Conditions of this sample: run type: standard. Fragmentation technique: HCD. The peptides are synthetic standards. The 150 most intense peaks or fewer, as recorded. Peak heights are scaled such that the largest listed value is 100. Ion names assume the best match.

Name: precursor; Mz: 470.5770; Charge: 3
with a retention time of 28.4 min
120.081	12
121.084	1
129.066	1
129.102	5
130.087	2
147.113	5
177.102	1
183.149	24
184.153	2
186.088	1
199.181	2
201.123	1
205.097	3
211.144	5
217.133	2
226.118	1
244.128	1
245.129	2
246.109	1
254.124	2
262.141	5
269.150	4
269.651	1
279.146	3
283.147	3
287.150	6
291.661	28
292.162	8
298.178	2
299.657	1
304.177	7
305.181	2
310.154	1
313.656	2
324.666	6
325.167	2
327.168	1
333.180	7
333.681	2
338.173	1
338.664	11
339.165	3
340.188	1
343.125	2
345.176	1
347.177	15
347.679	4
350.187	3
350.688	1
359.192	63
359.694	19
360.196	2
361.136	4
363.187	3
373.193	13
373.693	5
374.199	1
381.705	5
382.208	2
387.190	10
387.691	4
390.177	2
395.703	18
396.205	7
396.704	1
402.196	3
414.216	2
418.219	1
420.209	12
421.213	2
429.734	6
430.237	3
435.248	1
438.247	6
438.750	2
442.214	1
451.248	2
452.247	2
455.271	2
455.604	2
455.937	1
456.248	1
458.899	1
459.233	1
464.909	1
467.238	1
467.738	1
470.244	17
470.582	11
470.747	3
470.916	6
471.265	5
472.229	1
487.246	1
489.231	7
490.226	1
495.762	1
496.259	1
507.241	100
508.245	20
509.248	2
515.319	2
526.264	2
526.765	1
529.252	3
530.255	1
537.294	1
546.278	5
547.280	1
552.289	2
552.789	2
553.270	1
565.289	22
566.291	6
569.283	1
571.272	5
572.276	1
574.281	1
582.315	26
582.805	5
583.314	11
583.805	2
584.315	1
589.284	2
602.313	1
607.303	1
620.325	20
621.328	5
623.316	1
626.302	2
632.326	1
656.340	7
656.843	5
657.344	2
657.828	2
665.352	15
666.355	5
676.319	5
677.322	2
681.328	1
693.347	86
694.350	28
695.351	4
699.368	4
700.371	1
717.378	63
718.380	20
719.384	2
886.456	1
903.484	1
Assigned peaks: {"147.113": "y1 +K", "262.141": "y2 +D", "363.187": "y3 +T", "420.209": "y4 +G", "507.241": "y5 +S", "254.124": "y5 2+", "620.325": "y6 +I", "717.378": "y7 +P", "359.192": "y7 2+", "304.177": "b2 +FR", "451.248": "b3 +F", "565.289": "b5 +GG", "283.147": "b5 2+", "693.347": "b6 +Q", "347.177": "b6 2+", "395.703": "b7 2+ +P", "903.484": "b8 +I", "495.762": "b9 2+ +S", "129.102": "y1-H2O", "130.087": "y1-NH3", "244.128": "y2-H2O", "345.176": "y3-H2O", "402.196": "y4-H2O", "489.231": "y5-H2O", "602.313": "y6-H2O", "699.368": "y7-H2O", "350.187": "y7-H2O 2+", "414.216": "y8-H2O 2+", "287.150": "b2-NH3", "676.319": "b6-NH3", "338.173": "b6-H2O 2+", "338.664": "b6-NH3 2+", "387.190": "b7-NH3 2+", "886.456": "b8-NH3", "487.246": "b9-NH3 2+", "537.294": "a5", "665.352": "a6", "177.102": "int. FG-CO", "183.149": "int. PI-CO", "186.088": "int. GQ", "201.123": "int. IS", "205.097": "int. FG", "211.144": "int. PI", "226.118": "int. QP", "246.109": "int. SGT", "298.178": "int. PIS", "361.136": "int. SGTD", "390.177": "int. FGGQ", "418.219": "int. RFGG", "456.248": "int. PISGT", "571.272": "int. PISGTD", "120.081": "immonium F", "121.084": "immonium F M+1", "184.153": "int. PI-CO M+1", "305.181": "b2 M+1", "339.165": "b6-NH3 2+ M+1", "347.679": "b6 2+ M+1", "350.688": "y7-H2O 2+ M+1", "359.694": "y7 2+ M+1", "360.196": "y7 2+ M+2", "387.691": "b7-NH3 2+ M+1", "396.205": "b7 2+ M+1", "396.704": "b7 2+ M+2", "421.213": "y4 M+1", "496.259": "b9 2+ M+1", "508.245": "y5 M+1", "509.248": "y5 M+2", "566.291": "b5 M+1", "572.276": "int. PISGTD M+1", "621.328": "y6 M+1", "666.355": "a6 M+1", "677.322": "b6-NH3 M+1", "694.350": "b6 M+1", "695.351": "b6 M+2", "700.371": "y7-H2O M+1", "718.380": "y7 M+1", "719.384": "y7 M+2"}
Putative peptide: FRFGGQPISGTDK, 0.99
Mods: none
Chemical formula: C63H96N18O19
Mass error: -0.5 ppm
Share of listed intensity explained: 73%